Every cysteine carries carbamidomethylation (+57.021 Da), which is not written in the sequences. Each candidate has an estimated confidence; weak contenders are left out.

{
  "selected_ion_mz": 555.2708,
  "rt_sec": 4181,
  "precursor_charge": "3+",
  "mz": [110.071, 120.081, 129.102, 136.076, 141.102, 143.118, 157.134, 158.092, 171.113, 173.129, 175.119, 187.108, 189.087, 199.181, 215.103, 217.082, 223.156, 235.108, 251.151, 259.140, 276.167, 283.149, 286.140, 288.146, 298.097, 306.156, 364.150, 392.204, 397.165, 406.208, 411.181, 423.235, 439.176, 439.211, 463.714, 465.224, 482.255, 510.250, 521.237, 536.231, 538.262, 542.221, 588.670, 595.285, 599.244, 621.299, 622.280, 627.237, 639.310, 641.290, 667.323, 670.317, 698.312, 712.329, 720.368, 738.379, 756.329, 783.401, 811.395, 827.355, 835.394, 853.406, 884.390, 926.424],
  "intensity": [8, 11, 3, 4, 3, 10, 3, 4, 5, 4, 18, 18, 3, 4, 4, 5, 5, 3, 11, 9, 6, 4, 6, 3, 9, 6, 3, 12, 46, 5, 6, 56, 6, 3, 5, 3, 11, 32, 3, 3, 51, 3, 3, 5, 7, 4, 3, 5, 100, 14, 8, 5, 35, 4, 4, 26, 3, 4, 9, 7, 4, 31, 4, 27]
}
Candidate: VCHLMGIN(deam)VTDFTR (prob. 99%)
Calculated mass: 1662.7858 Da
Error: +2.9 ppm
Matched intensity: 85%
Protein match: Myosin-11 (MYH11, P35749)
Organism: Homo sapiens
Neutral mass: 1662.791 Da
Stretches of unproven order: V1-H3
Fragment annotation: 639.310 (y5) | 423.235 (y3) | 538.262 (y4) | 397.165 (b3) | 698.312 (b6) | 510.250 (b4) | 853.406 (y7) | 926.424 (b8) | 738.379 (y6) | 187.108 (int. N(deam)V-CO) | 175.119 (y1) | 641.290 (b5) | 120.081 (immonium F) | 482.255 (a4) | 251.151 (int. HL) | 143.118 (int. GI-CO) | 811.395 (b7) | 259.140 (y2-NH3) | 298.097 (int. CH) | 110.071 (immonium H) | 276.167 (y2) | 286.140 (int. GIN(deam)) | 411.181 (int. CHL) | 670.317 (a6) | 217.082 (int. TD) | 463.714 (b8++) | 223.156 (int. HL-CO) | 171.113 (int. GI) | 215.103 (int. N(deam)V) | 835.394 (y7-H2O) | 158.092 (y1-NH3) | 783.401 (a7) | 621.299 (y5-H2O) | 720.368 (y6-H2O) | 542.221 (int. CHLM) | 189.087 (int. TD-CO) | 439.211 (int. HLMG) | 521.237 (y4-NH3) | 622.280 (y5-NH3) | 364.150 (int. TDF)

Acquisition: This one is from Homo sapiens. Sample details: clinical group: histologically normal; time: adult; material: prostate; extract: SDS-PAGE gel protein fractionation; method: gel fractionation, LTQ Orbitrap Elite; fraction: 05. The proteins had been digested by trypsin. These are HCD spectra.